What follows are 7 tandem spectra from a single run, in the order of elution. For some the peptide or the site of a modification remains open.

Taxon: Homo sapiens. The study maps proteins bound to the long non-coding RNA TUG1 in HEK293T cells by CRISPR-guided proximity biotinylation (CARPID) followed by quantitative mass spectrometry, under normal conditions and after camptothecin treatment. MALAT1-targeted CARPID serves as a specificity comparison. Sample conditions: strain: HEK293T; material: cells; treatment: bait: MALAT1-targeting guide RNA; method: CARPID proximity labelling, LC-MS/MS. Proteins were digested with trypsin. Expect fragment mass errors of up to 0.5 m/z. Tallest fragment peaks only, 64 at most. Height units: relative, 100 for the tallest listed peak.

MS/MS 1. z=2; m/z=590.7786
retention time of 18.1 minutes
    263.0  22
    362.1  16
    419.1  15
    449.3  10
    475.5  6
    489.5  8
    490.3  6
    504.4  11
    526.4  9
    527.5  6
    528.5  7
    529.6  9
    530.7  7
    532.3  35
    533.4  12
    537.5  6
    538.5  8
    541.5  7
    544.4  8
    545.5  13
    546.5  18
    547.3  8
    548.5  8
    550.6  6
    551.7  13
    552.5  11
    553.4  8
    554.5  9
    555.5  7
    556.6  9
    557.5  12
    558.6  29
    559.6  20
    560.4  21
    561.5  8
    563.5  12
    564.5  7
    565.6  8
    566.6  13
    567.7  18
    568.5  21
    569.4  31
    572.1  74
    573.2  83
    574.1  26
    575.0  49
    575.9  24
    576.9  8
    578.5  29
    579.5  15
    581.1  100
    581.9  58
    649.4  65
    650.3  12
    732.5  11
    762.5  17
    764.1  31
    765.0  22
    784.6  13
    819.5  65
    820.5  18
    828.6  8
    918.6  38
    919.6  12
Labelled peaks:
449.3	y_5
578.5	y_6
649.4	y_7
762.5	y_8
819.5	y_9
918.6	y_10
263.0	b_2
362.1	b_3
419.1	b_4
532.3	b_5
732.5	b_7
504.4	a_5
533.4	b_5 13C
579.5	y_6 13C
650.3	y_7 13C
820.5	y_9 13C
919.6	y_10 13C
Possible sequences:
1) DM(ox)VGIAQ(deam)TGSGK (confident)
Modified residues: oxidation on M2 and deamidation on Q7; Calculated monoisotopic mass: 1179.5442 Da; Stretches of unproven order: D1-M2, T8-K12

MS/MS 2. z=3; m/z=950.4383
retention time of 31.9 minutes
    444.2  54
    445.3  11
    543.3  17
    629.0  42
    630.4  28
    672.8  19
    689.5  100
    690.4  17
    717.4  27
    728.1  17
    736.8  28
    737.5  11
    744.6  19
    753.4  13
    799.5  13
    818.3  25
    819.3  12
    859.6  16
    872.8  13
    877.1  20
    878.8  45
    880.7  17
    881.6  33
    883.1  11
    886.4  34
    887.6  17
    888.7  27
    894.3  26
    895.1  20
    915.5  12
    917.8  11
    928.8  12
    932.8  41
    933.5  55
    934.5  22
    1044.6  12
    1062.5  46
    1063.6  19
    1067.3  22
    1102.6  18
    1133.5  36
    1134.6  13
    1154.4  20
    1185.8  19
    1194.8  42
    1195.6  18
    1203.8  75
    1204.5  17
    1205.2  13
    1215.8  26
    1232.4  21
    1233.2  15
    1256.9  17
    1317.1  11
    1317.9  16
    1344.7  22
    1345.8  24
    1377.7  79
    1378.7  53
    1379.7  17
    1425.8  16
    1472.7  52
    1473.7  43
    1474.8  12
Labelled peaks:
444.2	y_4
543.3	y_5
630.4	y_6
717.4	y_7
933.5	y_9
1062.5	y_10
1133.5	y_11
1377.7	y_13
689.5	y_13^2
753.4	y_14^2
1317.1	y_24^2
878.8	y_24^3
799.5	b_7
886.4	b_8
1102.6	b_10
1215.8	b_11
1344.7	b_12
672.8	b_12^2
1472.7	b_13
736.8	b_13^2
894.3	b_16^2
1067.3	b_19^2
1154.4	b_21^2
1203.8	b_22^2
1232.4	b_23^2
728.1	b_13-H2O^2
1194.8	b_22-H2O^2
818.3	y_8 or y_15^2
445.3	y_4 13C
887.6	b_8 13C
934.5	y_9 13C
1063.6	y_10 13C
1134.6	y_11 13C
1345.8	b_12 13C
1378.7	y_13 13C
1473.7	b_13 13C
Possible sequences:
1) SEPVKEESSELEQPFAQ(deam)DTSSVGPDR (confident)
Modified residues: deamidation on Q17; Calculated monoisotopic mass: 2848.2887 Da; Stretches of unproven order: S1-E2, P3-E7, S9-E10, P14-F15, D18-T19, P24-R26

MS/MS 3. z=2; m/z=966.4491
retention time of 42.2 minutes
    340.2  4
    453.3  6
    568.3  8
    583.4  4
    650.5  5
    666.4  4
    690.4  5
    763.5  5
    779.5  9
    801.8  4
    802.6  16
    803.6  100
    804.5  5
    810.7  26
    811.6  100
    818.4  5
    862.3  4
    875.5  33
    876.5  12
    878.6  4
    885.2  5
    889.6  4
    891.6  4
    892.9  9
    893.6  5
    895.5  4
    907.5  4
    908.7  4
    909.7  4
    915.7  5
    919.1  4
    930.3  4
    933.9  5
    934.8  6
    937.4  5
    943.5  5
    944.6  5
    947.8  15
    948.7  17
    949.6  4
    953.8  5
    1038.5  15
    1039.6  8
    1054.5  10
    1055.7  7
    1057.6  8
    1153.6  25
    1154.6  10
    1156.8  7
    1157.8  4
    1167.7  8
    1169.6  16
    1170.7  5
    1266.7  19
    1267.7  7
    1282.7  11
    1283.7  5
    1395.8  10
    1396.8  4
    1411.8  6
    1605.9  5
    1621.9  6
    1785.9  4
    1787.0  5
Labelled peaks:
690.4	y_6
818.4	y_7
875.5	y_8
1038.5	y_9
1153.6	y_10
1266.7	y_11
1395.8	y_12
1621.9	y_14
811.6	y_14^2
892.9	y_15^2
666.4	b_5
779.5	b_6
1057.6	b_8
1785.9	b_15
568.3	y_10-H2O^2
802.6	y_14-H2O^2
1154.6	y_10 13C
1267.7	y_11 13C
1396.8	y_12 13C
Possible sequences:
1) FYP(ox)LEIDYGQDEEAVK (likely)

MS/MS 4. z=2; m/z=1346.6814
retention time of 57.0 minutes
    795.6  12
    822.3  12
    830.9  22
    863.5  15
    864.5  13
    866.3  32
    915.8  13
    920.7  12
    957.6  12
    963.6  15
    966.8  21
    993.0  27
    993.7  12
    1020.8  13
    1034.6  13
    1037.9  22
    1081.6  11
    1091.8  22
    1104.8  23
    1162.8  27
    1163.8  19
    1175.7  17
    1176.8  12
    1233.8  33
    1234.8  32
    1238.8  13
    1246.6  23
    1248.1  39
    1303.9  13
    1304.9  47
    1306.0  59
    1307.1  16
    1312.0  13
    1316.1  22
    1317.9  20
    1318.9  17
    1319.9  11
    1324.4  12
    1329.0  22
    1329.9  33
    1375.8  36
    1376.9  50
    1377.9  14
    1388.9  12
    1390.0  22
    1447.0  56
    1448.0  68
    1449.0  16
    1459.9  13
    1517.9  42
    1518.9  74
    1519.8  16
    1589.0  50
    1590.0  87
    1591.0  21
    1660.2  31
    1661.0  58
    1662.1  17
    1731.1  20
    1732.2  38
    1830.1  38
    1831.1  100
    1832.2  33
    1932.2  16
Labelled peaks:
863.5	y_8
1104.8	y_11
1175.7	y_12
1246.6	y_13
1317.9	y_14
1388.9	y_15
1459.9	y_16
1020.8	b_11
1091.8	b_12
1162.8	b_13
1233.8	b_14
1304.9	b_15
1375.8	b_16
1447.0	b_17
1517.9	b_18
1589.0	b_19
1660.2	b_20
1731.1	b_21
866.3	b_21^2
1830.1	b_22
915.8	b_22^2
1163.8	b_13 13C
1176.8	y_12 13C
1234.8	b_14 13C
1318.9	y_14 13C
Possible sequences:
1) HLLPTSGAAATAAAAAAAAAAVTAASTSYY (probable)
Modified residues: none; Calculated monoisotopic mass: 2691.3504 Da; Cleavage: one end was not made by the enzyme; Stretches of unproven order: H1-T11, T23-Y30

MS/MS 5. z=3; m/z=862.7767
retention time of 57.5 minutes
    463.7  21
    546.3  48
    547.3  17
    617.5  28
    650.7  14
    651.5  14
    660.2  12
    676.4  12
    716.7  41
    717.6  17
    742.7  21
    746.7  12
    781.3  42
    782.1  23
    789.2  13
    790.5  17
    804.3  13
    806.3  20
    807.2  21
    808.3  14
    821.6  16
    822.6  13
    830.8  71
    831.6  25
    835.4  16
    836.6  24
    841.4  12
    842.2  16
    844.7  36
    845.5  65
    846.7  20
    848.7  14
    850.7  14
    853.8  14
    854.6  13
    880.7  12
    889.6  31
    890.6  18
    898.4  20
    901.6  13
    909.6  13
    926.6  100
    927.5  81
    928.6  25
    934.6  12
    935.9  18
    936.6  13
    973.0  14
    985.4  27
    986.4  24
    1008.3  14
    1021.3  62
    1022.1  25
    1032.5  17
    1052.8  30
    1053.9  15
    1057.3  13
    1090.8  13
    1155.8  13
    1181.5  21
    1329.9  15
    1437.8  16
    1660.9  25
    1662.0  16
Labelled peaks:
617.5	y_6
926.6	y_9
790.5	b_7
1032.5	b_9
660.2	b_12^2
716.7	b_13^2
781.3	b_14^2
1660.9	b_15
830.8	b_15^2
935.9	b_17^2
985.4	b_18^2
909.6	y_9-NH3
651.5	b_12-H2O^2
546.3	b_5 or y_5
1021.3	y_19^2 or b_19^2
1662.0	b_15 13C
Possible sequences:
1) TSIEDQ(deam)DELSSLLQ(deam)VPLVAGTVNR (unlikely)

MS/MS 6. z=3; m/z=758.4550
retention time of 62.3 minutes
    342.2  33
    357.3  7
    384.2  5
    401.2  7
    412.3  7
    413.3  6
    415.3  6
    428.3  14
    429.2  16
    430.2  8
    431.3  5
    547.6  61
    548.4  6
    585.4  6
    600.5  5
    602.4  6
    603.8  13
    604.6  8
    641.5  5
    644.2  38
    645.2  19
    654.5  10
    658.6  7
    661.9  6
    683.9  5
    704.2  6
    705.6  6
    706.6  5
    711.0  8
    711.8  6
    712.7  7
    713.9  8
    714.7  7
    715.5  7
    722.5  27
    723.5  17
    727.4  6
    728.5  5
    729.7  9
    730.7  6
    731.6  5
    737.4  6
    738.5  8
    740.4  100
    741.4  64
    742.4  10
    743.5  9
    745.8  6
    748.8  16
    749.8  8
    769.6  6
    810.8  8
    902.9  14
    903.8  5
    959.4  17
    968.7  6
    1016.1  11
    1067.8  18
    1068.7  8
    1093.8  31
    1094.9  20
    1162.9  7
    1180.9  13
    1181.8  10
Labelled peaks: none made
Possible sequences: no peptide assigned

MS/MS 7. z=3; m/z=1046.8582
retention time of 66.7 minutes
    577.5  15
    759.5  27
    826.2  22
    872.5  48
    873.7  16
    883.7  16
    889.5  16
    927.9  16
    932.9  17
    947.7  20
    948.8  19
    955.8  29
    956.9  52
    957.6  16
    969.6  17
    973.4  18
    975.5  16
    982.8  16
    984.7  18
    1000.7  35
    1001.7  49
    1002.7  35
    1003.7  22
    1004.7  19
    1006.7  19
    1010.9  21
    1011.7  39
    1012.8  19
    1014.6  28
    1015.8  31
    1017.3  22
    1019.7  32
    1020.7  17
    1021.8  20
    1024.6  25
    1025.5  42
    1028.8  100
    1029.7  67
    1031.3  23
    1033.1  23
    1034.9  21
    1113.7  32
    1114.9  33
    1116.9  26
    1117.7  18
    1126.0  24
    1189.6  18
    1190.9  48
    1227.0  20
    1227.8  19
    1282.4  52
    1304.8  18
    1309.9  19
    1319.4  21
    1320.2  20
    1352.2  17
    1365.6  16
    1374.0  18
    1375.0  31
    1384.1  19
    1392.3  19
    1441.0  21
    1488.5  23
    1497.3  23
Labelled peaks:
759.5	y_6
872.5	y_7
1000.7	y_8
1113.7	y_9
1227.0	y_10
1374.0	y_11
826.2	y_13^2
947.7	y_15^2
1282.4	y_21^2
1017.3	b_9
956.9	b_16^2
1190.9	b_20^2
1319.4	b_22^2
1384.1	b_23^2
873.7	y_7 13C
1227.8	y_10 13C
Possible sequences:
1) TLM(ox)VDPSQEVQ(deam)ENYNFLLQLQEELLK (unlikely)
2) TLM(ox)VDPSQ(deam)EVQENYNFLLQLQEELLK (unlikely)
3) TLM(ox)VDPSQEVQEN(deam)YNFLLQLQEELLK (unlikely)
4) TLM(ox)VDPSQEVQENYNFLLQ(deam)LQEELLK (unlikely)